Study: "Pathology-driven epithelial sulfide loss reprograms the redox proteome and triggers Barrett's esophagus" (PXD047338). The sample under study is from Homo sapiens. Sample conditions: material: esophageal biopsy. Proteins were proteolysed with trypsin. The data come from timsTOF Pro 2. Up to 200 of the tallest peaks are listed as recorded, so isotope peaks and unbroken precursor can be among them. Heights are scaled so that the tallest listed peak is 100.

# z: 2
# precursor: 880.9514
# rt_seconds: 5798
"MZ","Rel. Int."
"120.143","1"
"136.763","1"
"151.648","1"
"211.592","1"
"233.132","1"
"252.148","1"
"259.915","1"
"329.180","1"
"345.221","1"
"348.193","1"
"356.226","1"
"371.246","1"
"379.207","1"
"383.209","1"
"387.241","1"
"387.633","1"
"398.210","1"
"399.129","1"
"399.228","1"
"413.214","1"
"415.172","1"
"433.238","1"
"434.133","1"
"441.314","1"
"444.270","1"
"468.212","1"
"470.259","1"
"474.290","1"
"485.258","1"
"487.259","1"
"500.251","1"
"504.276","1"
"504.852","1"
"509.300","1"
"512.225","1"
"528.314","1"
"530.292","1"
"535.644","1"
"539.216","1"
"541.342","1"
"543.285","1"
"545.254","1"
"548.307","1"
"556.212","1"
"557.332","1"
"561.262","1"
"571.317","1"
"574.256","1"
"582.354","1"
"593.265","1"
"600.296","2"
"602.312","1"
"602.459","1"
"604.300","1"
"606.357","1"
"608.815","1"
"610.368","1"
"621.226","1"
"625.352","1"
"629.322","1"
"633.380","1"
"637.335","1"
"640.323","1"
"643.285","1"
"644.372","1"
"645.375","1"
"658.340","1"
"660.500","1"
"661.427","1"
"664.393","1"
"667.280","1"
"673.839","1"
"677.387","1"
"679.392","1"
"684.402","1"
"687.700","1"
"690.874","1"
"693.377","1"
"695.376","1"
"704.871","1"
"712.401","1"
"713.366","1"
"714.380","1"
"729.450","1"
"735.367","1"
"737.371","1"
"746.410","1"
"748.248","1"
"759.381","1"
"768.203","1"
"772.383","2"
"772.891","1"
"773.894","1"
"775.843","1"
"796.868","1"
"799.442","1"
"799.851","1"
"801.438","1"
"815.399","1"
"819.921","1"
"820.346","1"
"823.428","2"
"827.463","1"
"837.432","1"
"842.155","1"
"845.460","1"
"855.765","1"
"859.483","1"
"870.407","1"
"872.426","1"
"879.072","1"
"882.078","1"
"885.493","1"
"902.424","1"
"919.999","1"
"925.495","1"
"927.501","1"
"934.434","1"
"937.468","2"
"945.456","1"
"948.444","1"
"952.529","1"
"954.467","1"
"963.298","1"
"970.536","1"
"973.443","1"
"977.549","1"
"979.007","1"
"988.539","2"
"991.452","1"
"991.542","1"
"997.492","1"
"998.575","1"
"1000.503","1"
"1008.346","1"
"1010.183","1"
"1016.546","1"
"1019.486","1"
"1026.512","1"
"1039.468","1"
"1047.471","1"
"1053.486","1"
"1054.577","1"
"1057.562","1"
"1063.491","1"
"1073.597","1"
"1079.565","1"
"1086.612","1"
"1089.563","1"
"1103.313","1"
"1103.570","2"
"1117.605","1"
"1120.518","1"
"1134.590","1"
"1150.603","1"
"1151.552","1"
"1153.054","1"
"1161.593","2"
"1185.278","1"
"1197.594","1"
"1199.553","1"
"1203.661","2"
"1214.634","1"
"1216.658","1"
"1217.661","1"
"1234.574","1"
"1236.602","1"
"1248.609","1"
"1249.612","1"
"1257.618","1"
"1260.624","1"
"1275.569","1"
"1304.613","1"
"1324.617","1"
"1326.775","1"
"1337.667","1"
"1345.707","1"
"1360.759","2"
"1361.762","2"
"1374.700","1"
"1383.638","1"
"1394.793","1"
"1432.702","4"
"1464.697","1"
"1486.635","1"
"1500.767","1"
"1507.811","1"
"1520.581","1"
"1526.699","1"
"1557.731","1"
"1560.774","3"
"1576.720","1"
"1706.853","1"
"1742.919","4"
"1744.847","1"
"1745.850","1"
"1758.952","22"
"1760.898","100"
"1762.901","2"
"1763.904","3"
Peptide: SLQSELDEINKELSR, good
Modified residues: none
Calculated mass: 1759.8952 Da
Explained intensity: 49%
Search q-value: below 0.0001
Peak labels: precursor+ 1760.898 | y12+ 1432.702 | y13+ 1560.774 | y13-NH3++ 772.383 | y9+ 1103.570 | y8+ 988.539 | b4-H2O+ 398.210 | y6+ 746.410 | y14++ 837.432 | precursor-NH3++ 872.426 | y4+ 504.276 | y13-NH3++ isotope 772.891 | y7+ 859.483 | b3+ 329.180 | b6+ 658.340 | b11+ 1257.618 | y10++ 608.815 | b6-H2O+ 640.323 | y11+ 1345.707 | b11++ 629.322 | y10+ isotope 1217.661 | b5+ 545.254 | y9-H2O++ 543.285 | y10+ 1216.658 | b9-H2O+ 997.492 | y8-H2O+ 970.536